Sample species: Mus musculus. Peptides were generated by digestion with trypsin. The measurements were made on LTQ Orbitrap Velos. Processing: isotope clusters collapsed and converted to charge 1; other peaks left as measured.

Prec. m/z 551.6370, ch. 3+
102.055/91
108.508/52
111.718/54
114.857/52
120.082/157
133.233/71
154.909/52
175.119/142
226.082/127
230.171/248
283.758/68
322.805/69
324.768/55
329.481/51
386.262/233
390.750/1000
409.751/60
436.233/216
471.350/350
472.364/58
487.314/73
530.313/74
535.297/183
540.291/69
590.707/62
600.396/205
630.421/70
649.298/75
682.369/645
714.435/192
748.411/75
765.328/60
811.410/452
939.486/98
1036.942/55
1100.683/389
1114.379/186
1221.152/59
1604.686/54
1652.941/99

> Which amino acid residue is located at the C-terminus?
Arginine [R].

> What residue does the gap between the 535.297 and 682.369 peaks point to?
Observed 147.072, residue mass 147.068, matched to phenylalanine (F).

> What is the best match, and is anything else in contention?
LK[TMT6plex]ENQEFVNFR (prob. 99%)

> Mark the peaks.
y1+ at 175.119; y3+ at 436.233; y4+ at 535.297; y5+ at 682.369; y6+ at 811.410; b2+ at 471.350; b3+ at 600.396; b4+ at 714.435; E immonium at 102.055; F immonium at 120.082; whole tag at 230.171